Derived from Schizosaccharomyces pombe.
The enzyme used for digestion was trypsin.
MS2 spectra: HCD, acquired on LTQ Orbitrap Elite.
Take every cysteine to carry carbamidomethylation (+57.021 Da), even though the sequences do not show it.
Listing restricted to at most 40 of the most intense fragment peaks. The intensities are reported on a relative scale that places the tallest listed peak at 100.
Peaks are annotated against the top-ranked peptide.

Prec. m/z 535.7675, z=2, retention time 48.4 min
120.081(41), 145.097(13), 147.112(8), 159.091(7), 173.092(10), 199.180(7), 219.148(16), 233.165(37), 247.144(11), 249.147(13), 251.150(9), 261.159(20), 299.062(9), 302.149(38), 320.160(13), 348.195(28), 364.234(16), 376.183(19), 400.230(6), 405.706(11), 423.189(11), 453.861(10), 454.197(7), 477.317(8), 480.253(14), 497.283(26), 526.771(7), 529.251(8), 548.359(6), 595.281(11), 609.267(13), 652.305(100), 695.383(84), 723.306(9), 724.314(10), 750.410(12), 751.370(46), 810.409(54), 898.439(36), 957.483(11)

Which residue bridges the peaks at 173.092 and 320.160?
The gap equals 147.068 and corresponds to phenylalanine (F), which has a residue mass of 147.068.

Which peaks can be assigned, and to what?
120.081	Imm-F
145.097	a2
173.092	b2
219.148	internal FV-CO
247.144	internal FV
302.149	b3-H2O
320.160	b3
376.183	y7++
480.253	y4
595.281	y5
652.305	y6
751.370	y7
898.439	y8

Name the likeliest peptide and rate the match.
ATFVGDGFTR
Match probability: 99%

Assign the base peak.
mz=652.305; ion=y6; description=the last 6 residues (GDGFTR), charge 1+